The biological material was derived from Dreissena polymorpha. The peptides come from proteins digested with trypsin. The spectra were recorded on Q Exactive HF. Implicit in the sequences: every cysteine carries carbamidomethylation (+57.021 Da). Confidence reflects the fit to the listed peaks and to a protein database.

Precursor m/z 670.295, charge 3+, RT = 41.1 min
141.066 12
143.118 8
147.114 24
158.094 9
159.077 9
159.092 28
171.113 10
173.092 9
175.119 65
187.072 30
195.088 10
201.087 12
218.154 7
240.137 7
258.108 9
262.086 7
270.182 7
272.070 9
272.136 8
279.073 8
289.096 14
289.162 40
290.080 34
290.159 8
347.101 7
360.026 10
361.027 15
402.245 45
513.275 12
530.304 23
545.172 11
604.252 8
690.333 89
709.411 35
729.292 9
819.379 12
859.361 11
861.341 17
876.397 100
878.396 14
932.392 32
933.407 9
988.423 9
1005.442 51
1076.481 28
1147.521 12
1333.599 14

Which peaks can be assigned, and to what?
y(1) +R at 175.119, y(2) +N at 289.162, y(3) +I at 402.245, y(4) +Q at 530.304, y(5) +C at 690.333, y(6) +E at 819.379, y(7) +G at 876.397, y(8) +E at 1005.442, y(9) +A at 1076.481, y(10) +A at 1147.521, y(11) +W at 1333.599, y(1)-17 at 158.094, y(2)-17 at 272.136, y(4)-17 at 513.275, y(7)-17 at 859.361, y(8)-17 at 988.423, int. EG-28 at 159.077, int. AE-28 at 173.092, int. EG at 187.072, int. AE at 201.087, int. AEG at 258.108, int. EC-28 at 262.086, int. EC-18 at 272.070, int. CQ at 289.096, int. EC at 290.080, int. GEC at 347.101, int. CEKW at 604.252, immonium W at 159.092

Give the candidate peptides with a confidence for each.
EECEKWAAEGECQINR (85%); else something unlisted (15%)